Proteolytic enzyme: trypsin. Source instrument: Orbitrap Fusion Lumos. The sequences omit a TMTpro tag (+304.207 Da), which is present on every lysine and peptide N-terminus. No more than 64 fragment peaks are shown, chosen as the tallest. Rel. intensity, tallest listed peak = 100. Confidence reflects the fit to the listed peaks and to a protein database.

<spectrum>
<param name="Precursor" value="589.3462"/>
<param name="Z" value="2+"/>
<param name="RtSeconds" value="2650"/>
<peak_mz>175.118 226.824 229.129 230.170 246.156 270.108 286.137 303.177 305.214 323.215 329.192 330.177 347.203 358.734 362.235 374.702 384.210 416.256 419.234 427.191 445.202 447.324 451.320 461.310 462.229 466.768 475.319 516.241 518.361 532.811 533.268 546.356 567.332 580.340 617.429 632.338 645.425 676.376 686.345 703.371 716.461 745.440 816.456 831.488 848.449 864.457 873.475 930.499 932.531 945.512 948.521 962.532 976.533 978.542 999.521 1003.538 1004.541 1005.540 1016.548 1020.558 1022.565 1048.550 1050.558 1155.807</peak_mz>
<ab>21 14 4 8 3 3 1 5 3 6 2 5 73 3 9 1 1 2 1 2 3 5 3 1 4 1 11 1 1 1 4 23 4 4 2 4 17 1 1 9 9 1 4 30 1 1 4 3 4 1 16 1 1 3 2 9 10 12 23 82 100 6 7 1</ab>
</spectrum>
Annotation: 175.118 y1 +R; 246.156 y2 +A; 347.203 y3 +T; 462.229 y4 +D; 533.268 y5 +A; 632.338 y6 +V; 703.371 y7 +A; 816.456 y8 +I; 362.235 b1 +G; 475.319 b2 +I; 546.356 b3 +A; 645.425 b4 +V; 716.461 b5 +A; 831.488 b6 +D; 932.531 b7 +T; 229.129 y2-NH3; 329.192 y3-H2O; 330.177 y3-NH3; 445.202 y4-NH3; 516.241 y5-NH3; 686.345 y7-NH3; 447.324 a2; 518.361 a3; 617.429 a4; 580.340 precursor-H2O 2+; 286.137 internal VAD; 305.214 cleaved tag
Likeliest peptide: GIAVADTAR
Assignment confidence: near certain
Calculated mass: 1176.6787 Da
Explained intensity: 43%
Measured neutral mass: 1176.678 Da
Residues the ladder does not order: none